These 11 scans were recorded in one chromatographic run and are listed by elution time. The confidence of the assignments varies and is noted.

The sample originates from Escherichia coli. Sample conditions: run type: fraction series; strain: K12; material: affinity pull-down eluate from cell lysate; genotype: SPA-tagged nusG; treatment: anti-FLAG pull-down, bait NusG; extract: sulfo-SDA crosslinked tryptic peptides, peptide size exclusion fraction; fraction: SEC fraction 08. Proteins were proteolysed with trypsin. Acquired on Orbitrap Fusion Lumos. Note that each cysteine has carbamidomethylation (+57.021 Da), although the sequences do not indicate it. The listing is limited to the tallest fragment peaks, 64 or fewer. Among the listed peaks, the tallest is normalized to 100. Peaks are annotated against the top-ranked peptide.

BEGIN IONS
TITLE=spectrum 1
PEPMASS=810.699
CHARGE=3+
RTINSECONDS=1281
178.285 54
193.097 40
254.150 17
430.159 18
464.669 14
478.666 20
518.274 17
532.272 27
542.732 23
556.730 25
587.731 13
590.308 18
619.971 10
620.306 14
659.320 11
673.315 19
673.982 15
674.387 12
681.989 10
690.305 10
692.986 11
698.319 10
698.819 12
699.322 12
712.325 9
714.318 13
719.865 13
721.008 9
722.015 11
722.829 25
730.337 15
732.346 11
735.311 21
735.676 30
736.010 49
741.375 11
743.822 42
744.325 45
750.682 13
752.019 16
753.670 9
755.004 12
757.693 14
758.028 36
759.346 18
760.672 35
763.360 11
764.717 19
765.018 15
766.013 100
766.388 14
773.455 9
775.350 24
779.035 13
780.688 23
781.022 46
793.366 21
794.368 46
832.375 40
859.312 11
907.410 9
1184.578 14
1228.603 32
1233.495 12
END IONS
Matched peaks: none
Peptide: unidentified

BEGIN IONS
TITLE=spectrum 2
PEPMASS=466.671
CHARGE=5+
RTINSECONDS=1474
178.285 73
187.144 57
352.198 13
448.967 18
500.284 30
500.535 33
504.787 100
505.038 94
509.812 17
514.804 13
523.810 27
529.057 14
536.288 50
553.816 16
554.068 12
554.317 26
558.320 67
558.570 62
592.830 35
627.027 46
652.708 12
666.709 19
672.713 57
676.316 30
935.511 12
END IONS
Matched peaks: none
Peptide: unidentified

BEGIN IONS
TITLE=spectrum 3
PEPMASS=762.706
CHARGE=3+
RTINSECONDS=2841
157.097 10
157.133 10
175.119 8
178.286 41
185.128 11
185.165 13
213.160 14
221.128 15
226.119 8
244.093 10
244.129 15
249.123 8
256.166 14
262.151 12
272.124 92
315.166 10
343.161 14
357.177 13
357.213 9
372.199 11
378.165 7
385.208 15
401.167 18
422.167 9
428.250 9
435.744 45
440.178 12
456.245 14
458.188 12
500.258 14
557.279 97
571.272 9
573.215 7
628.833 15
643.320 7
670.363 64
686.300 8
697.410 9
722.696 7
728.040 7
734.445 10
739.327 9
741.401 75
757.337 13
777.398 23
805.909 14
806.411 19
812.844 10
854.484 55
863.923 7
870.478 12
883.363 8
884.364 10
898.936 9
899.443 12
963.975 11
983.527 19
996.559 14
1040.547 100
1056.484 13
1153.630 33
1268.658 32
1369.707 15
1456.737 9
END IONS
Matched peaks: none
Peptide: unassigned

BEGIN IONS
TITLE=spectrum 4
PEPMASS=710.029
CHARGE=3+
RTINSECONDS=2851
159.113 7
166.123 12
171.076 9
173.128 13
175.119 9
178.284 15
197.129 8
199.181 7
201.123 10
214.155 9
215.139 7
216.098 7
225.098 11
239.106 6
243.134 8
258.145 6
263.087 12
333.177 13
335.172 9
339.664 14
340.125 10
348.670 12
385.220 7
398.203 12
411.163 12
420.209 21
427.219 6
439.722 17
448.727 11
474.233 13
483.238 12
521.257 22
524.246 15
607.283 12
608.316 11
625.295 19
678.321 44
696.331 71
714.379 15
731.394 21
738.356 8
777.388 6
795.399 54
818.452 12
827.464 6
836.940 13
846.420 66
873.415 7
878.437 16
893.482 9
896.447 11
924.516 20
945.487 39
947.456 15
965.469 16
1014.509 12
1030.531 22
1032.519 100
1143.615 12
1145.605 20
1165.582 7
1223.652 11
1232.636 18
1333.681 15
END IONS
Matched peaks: none
Peptide: unknown

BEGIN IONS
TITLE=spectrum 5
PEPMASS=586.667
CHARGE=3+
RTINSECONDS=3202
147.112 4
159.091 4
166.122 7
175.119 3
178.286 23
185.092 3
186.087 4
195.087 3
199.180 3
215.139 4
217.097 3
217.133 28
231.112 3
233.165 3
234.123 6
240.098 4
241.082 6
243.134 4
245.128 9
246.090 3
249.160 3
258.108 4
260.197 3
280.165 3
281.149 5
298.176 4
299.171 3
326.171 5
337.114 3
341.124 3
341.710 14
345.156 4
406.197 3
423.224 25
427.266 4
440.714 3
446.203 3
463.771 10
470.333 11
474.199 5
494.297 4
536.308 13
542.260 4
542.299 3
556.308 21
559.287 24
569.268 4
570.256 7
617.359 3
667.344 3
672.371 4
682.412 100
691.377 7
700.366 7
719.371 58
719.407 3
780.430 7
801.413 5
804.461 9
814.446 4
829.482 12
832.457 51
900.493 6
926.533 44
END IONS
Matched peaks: none
Peptide: no confident match

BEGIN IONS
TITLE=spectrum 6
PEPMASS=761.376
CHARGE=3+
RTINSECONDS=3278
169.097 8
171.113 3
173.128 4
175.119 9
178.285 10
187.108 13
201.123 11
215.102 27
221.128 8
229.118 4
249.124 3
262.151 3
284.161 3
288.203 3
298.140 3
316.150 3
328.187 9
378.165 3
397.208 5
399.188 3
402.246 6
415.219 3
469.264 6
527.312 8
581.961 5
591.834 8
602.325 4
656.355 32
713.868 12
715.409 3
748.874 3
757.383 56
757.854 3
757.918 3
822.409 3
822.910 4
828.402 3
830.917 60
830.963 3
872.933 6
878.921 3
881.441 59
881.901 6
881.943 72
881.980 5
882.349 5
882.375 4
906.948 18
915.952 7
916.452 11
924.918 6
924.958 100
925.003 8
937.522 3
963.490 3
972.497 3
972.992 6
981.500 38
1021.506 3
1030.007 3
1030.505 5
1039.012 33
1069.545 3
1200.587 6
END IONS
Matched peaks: 828.402 (y7), 1069.545 (y9), 1200.587 (y10), 878.921 (y15^2+), 171.113 (b2), 201.123 (y2-17), 822.409 (b9-18), 822.910 (b16-18^2+)
Peptide: AVLGNAANEEIMQLAHLECAK
Confidence: uncertain

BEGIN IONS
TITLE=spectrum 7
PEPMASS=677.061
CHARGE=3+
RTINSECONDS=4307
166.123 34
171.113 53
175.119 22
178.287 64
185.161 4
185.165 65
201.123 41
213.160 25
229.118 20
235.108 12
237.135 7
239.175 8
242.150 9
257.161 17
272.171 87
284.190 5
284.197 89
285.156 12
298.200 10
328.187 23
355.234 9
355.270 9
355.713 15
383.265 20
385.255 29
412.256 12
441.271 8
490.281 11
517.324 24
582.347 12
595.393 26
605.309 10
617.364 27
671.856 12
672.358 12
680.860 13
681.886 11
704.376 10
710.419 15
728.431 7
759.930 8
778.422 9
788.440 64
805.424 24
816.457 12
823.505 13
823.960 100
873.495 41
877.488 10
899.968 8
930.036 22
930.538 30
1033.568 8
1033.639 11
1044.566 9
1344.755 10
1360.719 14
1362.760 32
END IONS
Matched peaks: none
Peptide: no peptide assigned

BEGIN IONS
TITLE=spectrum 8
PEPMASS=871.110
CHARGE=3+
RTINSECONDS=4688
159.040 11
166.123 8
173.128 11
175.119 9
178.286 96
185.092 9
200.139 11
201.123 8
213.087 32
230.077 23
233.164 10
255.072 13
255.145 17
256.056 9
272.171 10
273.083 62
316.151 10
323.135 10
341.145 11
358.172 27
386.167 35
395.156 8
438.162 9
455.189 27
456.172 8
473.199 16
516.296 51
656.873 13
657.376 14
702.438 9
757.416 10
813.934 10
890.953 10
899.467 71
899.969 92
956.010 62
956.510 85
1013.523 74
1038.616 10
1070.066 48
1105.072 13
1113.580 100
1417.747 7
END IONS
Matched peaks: none
Peptide: unassigned

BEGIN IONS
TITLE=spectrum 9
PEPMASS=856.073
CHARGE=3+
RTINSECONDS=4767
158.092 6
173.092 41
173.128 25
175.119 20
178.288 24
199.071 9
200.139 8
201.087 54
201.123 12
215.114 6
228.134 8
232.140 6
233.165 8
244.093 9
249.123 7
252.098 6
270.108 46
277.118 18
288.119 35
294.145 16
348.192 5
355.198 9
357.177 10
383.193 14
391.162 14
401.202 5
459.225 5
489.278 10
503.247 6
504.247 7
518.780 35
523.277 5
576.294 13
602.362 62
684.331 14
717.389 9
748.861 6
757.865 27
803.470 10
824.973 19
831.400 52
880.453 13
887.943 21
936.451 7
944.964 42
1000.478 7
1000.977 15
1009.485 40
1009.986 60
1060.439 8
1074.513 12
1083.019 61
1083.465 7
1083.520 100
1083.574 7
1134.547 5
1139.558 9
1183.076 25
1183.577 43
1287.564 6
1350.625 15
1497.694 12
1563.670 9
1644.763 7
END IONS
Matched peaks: none
Peptide: no reliable match

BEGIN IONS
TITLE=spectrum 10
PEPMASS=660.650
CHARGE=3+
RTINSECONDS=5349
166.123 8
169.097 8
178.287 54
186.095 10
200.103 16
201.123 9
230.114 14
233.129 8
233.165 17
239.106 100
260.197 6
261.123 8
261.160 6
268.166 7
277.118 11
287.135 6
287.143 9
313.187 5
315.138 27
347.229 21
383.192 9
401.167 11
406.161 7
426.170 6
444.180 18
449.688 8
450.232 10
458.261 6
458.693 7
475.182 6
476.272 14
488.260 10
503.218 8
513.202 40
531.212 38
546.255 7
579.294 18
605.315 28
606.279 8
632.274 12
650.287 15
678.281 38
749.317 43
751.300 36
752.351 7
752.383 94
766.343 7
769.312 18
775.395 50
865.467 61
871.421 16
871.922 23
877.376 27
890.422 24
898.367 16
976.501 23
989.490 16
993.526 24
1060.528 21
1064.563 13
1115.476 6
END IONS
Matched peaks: none
Peptide: no reliable match

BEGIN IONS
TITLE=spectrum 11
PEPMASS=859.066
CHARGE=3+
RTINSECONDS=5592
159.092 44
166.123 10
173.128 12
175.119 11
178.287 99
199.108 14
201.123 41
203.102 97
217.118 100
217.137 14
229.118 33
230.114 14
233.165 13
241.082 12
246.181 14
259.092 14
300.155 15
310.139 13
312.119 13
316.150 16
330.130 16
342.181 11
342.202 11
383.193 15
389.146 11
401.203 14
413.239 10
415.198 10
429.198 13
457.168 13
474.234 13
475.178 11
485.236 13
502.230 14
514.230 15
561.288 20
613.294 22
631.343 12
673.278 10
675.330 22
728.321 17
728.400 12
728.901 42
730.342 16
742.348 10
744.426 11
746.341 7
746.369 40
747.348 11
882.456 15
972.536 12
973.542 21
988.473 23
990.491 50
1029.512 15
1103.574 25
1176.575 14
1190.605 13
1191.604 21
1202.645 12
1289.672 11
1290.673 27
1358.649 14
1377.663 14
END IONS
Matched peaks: none
Peptide: unassigned